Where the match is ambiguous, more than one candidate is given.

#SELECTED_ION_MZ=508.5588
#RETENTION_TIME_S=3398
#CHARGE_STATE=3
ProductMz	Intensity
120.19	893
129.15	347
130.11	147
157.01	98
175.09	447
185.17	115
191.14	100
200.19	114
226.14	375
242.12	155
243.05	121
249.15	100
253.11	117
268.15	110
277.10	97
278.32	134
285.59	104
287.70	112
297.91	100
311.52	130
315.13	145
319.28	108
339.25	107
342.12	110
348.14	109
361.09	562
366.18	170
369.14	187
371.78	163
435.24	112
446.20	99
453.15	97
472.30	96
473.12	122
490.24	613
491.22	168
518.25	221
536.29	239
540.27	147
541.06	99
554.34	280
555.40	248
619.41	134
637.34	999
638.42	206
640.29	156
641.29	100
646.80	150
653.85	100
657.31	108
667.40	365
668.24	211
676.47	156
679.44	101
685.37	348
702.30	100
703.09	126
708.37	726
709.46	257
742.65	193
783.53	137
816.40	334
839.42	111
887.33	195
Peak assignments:
120.19,F immonium
175.09,y1
253.11,b2
319.28,y5²⁺
361.09,y3
366.18,b3
435.24,b4-H2O or b8-H2O²⁺
453.15,b4
490.24,y4
491.22,y4+i
536.29,y9²⁺ or b5-H2O
554.34,b5
637.34,y5
638.42,y5+i
685.37,b6
708.37,y6
709.46,y6+i
816.40,b7
839.42,y7
887.33,b8
Suggested sequence: DHLSTMMAFEADR
Chance of being right: 99%
Mods: none
Formula: C63H98N18O22S2
Calculated monoisotopic mass: 1522.6544 Da
Matched intensity: 52%
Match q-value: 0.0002
Observed mass: 1522.655 Da
Order not fixed by the main ion series: D1-H2, A11-D12

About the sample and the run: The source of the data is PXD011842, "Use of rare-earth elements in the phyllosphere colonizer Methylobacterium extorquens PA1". The biological source of the sample is Methylorubrum extorquens PA1. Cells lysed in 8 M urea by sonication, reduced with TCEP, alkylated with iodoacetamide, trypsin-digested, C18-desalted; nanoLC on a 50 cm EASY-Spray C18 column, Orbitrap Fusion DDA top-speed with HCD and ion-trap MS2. Experimental condition: strain: PA1; material: bacterial cells. Digestion was done with trypsin. Recorded with HCD fragmentation (instrument: Orbitrap Fusion). Expect fragment mass errors of up to 0.5 m/z.